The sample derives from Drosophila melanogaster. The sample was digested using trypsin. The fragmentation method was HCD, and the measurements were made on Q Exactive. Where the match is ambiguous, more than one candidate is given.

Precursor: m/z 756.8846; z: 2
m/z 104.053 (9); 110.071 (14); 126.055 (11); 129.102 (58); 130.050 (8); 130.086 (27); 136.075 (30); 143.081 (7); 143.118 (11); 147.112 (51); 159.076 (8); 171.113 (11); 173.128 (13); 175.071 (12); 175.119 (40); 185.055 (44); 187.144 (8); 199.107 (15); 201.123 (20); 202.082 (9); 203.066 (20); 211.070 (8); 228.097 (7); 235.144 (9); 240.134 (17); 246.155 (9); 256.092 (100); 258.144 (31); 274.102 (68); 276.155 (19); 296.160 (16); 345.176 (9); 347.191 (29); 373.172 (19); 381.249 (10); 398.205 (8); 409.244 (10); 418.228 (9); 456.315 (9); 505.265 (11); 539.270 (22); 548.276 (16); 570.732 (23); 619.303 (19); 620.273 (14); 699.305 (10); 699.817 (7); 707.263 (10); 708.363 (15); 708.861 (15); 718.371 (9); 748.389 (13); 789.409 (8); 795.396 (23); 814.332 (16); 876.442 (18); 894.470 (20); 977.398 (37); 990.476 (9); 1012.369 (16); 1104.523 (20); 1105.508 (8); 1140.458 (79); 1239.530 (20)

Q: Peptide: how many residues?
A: 15 amino acid residues.

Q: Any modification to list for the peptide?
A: Modifications to report: none.

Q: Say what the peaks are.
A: [(147.112, "y1"), (276.155, "y2"), (347.191, "y3"), (418.228, "y4"), (505.265, "y5"), (619.303, "y6"), (718.371, "y7"), (789.409, "y8"), (876.442, "y9"), (990.476, "y10"), (1104.523, "y11"), (708.363, "y14++"), (296.160, "b3"), (409.244, "b4"), (795.396, "b8"), (894.470, "b9"), (129.102, "y1-H2O"), (130.086, "y1-NH3"), (258.144, "y2-H2O"), (381.249, "a4"), (708.861, "y14++ isotope")]

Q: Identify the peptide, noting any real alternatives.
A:
- PPTINNSAVNSAAEK: firm, 98%

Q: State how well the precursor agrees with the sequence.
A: Taking 756.8863 as the calculated m/z, the error equals -2.2 ppm.